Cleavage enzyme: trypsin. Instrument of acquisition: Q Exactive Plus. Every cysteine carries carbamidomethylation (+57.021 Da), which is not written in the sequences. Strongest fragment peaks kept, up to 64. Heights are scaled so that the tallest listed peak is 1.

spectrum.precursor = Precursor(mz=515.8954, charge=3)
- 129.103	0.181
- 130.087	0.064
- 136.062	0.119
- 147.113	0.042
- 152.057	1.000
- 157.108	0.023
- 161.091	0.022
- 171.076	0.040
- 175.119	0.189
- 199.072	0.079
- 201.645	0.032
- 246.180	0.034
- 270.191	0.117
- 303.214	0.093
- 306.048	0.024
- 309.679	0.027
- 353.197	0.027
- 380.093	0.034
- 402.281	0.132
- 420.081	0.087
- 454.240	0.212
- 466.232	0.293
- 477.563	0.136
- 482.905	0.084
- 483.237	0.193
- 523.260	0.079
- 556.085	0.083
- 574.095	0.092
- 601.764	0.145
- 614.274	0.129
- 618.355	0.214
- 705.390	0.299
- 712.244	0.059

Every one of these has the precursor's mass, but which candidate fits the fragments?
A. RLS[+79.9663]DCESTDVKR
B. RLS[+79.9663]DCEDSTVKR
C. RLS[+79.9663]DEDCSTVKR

Option A, RLS[+79.9663]DCESTDVKR.

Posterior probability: 0.99
Annotated peaks: [(157.108, "y1-H2O"), (175.119, "y1"), (201.645, "y3 2+"), (270.191, "b2"), (303.214, "y2"), (309.679, "y5 2+"), (353.197, "y6 2+"), (402.281, "y3"), (454.240, "b4-H3PO4"), (483.237, "parent-H3PO4 3+"), (614.274, "b5-H3PO4"), (618.355, "y5"), (705.390, "y6"), (712.244, "b5")]